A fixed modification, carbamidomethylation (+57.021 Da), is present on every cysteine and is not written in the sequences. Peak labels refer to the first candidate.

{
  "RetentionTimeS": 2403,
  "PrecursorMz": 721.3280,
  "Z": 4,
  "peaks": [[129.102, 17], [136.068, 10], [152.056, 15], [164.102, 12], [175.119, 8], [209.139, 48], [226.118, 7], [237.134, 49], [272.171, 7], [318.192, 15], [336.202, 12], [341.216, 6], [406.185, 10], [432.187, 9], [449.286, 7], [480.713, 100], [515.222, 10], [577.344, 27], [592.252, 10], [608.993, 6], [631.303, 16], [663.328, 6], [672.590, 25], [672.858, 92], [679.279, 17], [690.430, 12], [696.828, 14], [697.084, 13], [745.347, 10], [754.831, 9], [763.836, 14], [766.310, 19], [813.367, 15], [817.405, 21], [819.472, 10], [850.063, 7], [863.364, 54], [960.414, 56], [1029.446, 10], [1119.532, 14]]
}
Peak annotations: 175.119 is y1 +R, 406.185 is y3 +AC, 592.252 is y5 +GE, 679.279 is y6 +S, 766.310 is y7 +S, 863.364 is y8 +P, 432.187 is y8^2, 960.414 is y9 +P, 480.713 is y9^2, 237.134 is b2 +HV, 336.202 is b3 +V, 449.286 is b4 +L, 577.344 is b6 +GA, 690.430 is b7 +I, 819.472 is b8 +E, 850.063 is b24^3, 1029.446 is y10-H3PO4, 515.222 is y10-H3PO4^2, 318.192 is b3-H2O, 209.139 is a2, 696.828 is p-H3PO4^4, 341.216 is VLGA internal, 697.084 is p-H3PO4^4 13C
Likeliest peptide: HVVLGAIENKVES[Phospho]KGNS[Phospho]PPSSGEACR 99%
Modifications: phosphorylation on S13 and phosphorylation on S17
Chemical formula: C113H190N36O46P2S
Mass error: -0.1 ppm
Bonds covered: 14 of 25
Protein match: N-alpha-acetyltransferase 10 (NAA10, P41227)
Protein positions: 170-195
Taxon: Homo sapiens
Precursor neutral mass: 2881.283 Da

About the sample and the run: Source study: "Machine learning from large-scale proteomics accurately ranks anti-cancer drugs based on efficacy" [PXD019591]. Sample species: Homo sapiens. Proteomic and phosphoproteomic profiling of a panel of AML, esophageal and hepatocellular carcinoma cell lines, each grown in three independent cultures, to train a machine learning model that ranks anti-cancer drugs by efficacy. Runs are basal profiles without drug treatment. Recorded for this sample: material: cancer cell line. Protease used: trypsin. Instrument = Q Exactive Plus.